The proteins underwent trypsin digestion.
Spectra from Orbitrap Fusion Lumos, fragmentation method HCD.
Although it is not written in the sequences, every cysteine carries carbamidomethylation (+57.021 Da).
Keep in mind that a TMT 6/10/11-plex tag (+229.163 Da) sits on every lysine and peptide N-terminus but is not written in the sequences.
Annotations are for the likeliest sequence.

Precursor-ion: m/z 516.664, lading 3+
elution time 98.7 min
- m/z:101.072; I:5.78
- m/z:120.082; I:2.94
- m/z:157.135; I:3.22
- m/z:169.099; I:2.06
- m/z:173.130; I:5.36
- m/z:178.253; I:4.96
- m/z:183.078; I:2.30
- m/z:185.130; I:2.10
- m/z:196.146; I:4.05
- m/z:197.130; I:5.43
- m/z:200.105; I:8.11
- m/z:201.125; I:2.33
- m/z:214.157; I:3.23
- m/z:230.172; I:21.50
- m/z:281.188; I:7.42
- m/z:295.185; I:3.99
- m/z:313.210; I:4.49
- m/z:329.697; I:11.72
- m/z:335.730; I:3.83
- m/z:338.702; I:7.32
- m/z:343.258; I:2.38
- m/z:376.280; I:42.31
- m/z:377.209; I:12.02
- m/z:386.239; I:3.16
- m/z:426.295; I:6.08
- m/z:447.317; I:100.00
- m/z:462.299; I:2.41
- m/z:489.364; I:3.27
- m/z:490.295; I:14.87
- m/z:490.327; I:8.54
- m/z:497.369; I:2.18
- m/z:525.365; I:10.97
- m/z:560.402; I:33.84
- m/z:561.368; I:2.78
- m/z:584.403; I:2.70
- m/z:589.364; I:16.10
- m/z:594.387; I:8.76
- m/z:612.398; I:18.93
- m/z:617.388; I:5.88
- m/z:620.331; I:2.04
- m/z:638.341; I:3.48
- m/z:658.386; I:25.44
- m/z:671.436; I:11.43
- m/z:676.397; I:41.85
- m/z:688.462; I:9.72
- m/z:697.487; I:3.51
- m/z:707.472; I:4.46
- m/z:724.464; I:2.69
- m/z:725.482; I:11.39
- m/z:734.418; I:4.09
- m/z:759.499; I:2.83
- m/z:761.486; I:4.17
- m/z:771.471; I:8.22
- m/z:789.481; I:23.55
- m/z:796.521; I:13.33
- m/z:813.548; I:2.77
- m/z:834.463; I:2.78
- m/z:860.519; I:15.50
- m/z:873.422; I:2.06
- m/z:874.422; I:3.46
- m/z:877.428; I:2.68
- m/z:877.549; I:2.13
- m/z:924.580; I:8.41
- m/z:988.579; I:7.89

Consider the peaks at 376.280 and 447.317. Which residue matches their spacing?
It works out to 71.037, which fits alanine (A) (residue mass 71.037).

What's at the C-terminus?
Lysine (K).

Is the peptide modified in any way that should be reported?
Yes. What should be reported: oxidation on M1.

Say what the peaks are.
y1 +K at 376.280 | y2 +A at 447.317 | y3 +I at 560.402 | y4 +Q at 688.462 | y5 +A at 759.499 | b1 +M[Oxidation] at 377.209 | b2 +L at 490.295 | b3 +V at 589.364 | b4 +S at 676.397 | b5 +L at 789.481 | b6 +A at 860.519 | b7 +Q at 988.579 | y4-17 at 671.436 | b2-64 at 426.295 | b3-64 at 525.365 | b4-64 at 612.398 | b4-18 at 658.386 | b5-64 at 725.482 | b5-18 at 771.471 | b6-64 at 796.521 | b7-64 at 924.580 | a2 at 462.299 | a3 at 561.368 | a5 at 761.486 | LA-28 internal at 157.135 | SL-28 internal at 173.130 | LA internal at 185.130 | AQ internal at 200.105 | SL internal at 201.125 | imm(Q) at 101.072 | tag ion at 230.172

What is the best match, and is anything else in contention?
M[Oxidation]LVSLAQIAK 99%

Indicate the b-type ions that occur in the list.
b1, b2, b3, b4, b5, b6 and b7.

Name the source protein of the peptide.
Transcriptional regulator, AbrB family (Dhaf_0598, B8FV18), residues 11 to 20.

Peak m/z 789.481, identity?
Peak m/z 789.481 -> b5: the first 5 residues (MLVSL), charge 1+.